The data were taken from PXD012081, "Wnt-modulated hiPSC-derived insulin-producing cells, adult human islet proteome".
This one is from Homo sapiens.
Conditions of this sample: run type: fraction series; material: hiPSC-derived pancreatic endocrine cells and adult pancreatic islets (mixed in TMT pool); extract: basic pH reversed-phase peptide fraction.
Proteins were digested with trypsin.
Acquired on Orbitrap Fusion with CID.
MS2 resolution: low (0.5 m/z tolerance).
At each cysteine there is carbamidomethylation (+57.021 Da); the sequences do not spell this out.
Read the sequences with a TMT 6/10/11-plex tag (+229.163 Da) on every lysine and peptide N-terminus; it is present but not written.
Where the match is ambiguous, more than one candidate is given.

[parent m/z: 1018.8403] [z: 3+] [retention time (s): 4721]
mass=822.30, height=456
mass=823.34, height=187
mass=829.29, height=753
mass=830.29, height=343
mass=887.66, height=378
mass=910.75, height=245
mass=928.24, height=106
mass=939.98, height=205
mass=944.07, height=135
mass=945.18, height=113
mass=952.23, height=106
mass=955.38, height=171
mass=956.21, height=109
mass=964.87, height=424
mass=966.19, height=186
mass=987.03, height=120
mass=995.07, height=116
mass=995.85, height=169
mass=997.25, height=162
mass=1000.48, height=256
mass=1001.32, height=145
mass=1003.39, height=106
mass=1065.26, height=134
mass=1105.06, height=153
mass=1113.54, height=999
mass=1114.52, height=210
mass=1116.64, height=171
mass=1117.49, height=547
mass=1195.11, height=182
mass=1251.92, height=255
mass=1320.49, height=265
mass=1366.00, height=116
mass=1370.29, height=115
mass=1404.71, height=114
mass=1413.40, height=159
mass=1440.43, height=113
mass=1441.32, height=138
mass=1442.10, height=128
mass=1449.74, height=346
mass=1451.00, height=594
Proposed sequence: SVYQDNESETGKNSIDYIYNTR
Match probability: 99%
Other possibilities: nothing close
Molecular formula: C126[13C]8H206N32[15N]2O47
Calculated mass: 3053.4984 Da
Precursor mass error: +0.2 ppm
Protein's organism: Homo sapiens
Stretches of unproven order: S1-V2, Y3-D5, N6-E7, T10-D16, Y19-R22
Peaks accounted for:
822.30  b5
823.34  b5 isotope
829.29  y6
830.29  y6 isotope
887.66  y13++
952.23  y14++
995.85  y15++
1113.54  b16++
1117.49  y17++
1195.11  b17++
1251.92  b18++
1320.49  y20++